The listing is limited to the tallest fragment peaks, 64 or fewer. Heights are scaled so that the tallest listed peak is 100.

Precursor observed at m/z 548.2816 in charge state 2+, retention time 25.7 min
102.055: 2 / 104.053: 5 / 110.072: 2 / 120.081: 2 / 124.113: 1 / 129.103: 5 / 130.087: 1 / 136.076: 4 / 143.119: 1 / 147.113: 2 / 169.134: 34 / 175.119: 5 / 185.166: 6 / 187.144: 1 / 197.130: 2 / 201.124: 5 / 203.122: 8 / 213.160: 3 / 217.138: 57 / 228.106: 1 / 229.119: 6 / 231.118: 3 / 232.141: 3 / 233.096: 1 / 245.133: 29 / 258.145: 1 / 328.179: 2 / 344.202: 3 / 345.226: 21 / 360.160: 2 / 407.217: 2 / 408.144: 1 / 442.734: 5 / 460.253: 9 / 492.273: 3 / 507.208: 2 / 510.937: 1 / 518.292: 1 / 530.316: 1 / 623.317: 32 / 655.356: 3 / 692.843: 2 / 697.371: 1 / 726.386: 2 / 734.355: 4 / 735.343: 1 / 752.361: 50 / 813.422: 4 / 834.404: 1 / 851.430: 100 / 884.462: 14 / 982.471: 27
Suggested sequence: IMVEYDIGR
Confidence: almost certain
Alternative assignments: nothing close
PTMs: none | Matched intensity: 78% | Backbone bonds with an ion: 8 of 8 | From protein: CBS domain Related protein (MMP0420, Q6M051) | Protein's organism: Methanococcus maripaludis | Precursor neutral mass: 1094.549 Da | Order taken from the database: none
Fragment assignments:
102.055: 2 "imm. E" / 104.053: 5 "imm. M" / 110.072: 2 "?" / 120.081: 2 "?" / 124.113: 1 "?" / 129.103: 5 "?" / 130.087: 1 "?" / 136.076: 4 "imm. Y" / 143.119: 1 "?" / 147.113: 2 "?" / 169.134: 34 "?" / 175.119: 5 "y1" / 185.166: 6 "?" / 187.144: 1 "?" / 197.130: 2 "?" / 201.124: 5 "internal-VE-28" / 203.122: 8 "internal-MV-28" / 213.160: 3 "?" / 217.138: 57 "a2" / 228.106: 1 "?" / 229.119: 6 "internal-VE" / 231.118: 3 "internal-MV" / 232.141: 3 "y2" / 233.096: 1 "?" / 245.133: 29 "b2" / 258.145: 1 "?" / 328.179: 2 "?" / 344.202: 3 "b3" / 345.226: 21 "y3" / 360.160: 2 "internal-MVE" / 407.217: 2 "?" / 408.144: 1 "internal-EYD" / 442.734: 5 "?" / 460.253: 9 "y4" / 492.273: 3 "?" / 507.208: 2 "internal-VEYD" / 510.937: 1 "?" / 518.292: 1 "?" / 530.316: 1 "?" / 623.317: 32 "y5" / 655.356: 3 "?" / 692.843: 2 "?" / 697.371: 1 "?" / 726.386: 2 "?" / 734.355: 4 "y6-18" / 735.343: 1 "?" / 752.361: 50 "y6" / 813.422: 4 "?" / 834.404: 1 "y7-17" / 851.430: 100 "y7" / 884.462: 14 "?" / 982.471: 27 "y8"

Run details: Species in the dataset: Nitratidesulfovibrio vulgaris str. Hildenborough and Methanococcus maripaludis S2. Sample details: material: whole cells; medium: CCMA medium, anaerobic, 37 °C; time: stationary phase. Protein cleavage by trypsin. The peptide ions were fragmented by HCD; the mass spectrometer was Orbitrap Exploris 480.